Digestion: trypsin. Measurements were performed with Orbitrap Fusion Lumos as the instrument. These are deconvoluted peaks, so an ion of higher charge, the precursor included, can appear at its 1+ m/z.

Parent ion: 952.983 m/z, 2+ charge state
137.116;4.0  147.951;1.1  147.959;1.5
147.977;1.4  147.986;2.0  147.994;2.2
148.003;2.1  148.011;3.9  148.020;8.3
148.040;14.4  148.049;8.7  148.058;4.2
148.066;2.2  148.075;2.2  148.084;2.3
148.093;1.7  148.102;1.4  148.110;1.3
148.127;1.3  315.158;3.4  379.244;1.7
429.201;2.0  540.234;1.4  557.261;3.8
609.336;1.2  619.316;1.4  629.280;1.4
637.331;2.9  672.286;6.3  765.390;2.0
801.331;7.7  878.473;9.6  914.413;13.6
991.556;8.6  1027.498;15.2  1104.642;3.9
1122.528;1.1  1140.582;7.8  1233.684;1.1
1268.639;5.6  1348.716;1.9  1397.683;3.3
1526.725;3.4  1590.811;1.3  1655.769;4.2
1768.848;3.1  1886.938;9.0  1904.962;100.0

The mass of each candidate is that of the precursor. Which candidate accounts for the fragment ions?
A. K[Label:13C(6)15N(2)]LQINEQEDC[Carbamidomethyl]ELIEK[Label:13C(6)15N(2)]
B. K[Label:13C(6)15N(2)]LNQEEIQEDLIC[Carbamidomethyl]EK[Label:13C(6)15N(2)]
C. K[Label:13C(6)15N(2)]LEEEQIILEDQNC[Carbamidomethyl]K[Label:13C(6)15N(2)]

C, that is, K[Label:13C(6)15N(2)]LEEEQIILEDQNC[Carbamidomethyl]K[Label:13C(6)15N(2)].

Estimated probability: 99%
Labelled peaks:
y1-H2O+ 137.116
y2+ 315.158
b3+ 379.244
y3+ 429.201
y4-NH3+ 540.234
y4+ 557.261
a5+ 609.336
b5-H2O+ 619.316
b5+ 637.331
y5+ 672.286
b6+ 765.390
y6+ 801.331
b7+ 878.473
y7+ 914.413
b8+ 991.556
y8+ 1027.498
b9+ 1104.642
y9+ 1140.582
b10+ 1233.684
y10+ 1268.639
b11+ 1348.716
y11+ 1397.683
y12+ 1526.725
b13+ 1590.811
y13+ 1655.769
y14+ 1768.848
precursor+ 1904.962